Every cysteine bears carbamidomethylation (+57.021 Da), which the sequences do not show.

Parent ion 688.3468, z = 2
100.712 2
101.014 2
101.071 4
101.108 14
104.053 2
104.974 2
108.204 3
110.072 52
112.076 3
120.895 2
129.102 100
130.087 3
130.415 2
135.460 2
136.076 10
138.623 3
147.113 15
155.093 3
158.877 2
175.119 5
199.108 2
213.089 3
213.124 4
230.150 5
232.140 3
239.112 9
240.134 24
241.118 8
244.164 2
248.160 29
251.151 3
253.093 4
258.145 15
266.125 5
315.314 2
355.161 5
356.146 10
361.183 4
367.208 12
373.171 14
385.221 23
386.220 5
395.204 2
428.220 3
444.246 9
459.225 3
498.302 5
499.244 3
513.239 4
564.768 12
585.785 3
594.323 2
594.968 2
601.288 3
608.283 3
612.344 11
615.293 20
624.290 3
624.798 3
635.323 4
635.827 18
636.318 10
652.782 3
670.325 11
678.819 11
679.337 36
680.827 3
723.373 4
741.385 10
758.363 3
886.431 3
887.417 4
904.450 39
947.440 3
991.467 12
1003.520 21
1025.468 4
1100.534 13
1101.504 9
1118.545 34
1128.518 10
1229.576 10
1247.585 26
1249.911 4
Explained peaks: 147.11 = y1 | 248.16 = y2 | 385.22 = y3 | 498.30 = y4 | 612.34 = y5 | 741.39 = y6 | 904.45 = y7 | 1003.52 = y8 | 1118.55 = y9 | 1247.59 = y10 | 624.29 = y10++ | 258.15 = b2 | 373.17 = b3 | 991.47 = b8 | 1128.52 = b9 | 564.77 = b9++ | 1229.58 = b10 | 615.29 = b10++ | 129.10 = y1-H2O | 130.09 = y1-NH3 | 367.21 = y3-H2O | 723.37 = y6-H2O | 886.43 = y7-H2O | 887.42 = y7-NH3 | 1100.53 = y9-H2O | 240.13 = b2-H2O | 241.12 = b2-NH3 | 355.16 = b3-H2O | 356.15 = b3-NH3 | 101.11 = a1 | 230.15 = a2 | 679.34 = precursor-H2O++ | 239.11 = internal HT | 251.15 = internal LH | 110.07 = H immonium | 136.08 = Y immonium
Possible identities: {"KEDVYENLHTK": "99%"}
Modifications: none; Chemical formula: C60H94N16O21; Calculated mass: 1374.6779 Da; Mass error: +0.8 ppm; Cleavages seen: 10 of 10; Species: Homo sapiens; Precursor neutral mass: 1374.679 Da; Order not shown by the fragments: none

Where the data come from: The analysed material came from Homo sapiens. Recorded for this sample: run type: fraction series; strain: Hep3B; material: cells; health: hepatocellular carcinoma; method: Q Exactive, data-dependent LC-MS/MS; fraction: fraction 18. Tandem mass spectra were obtained by HCD.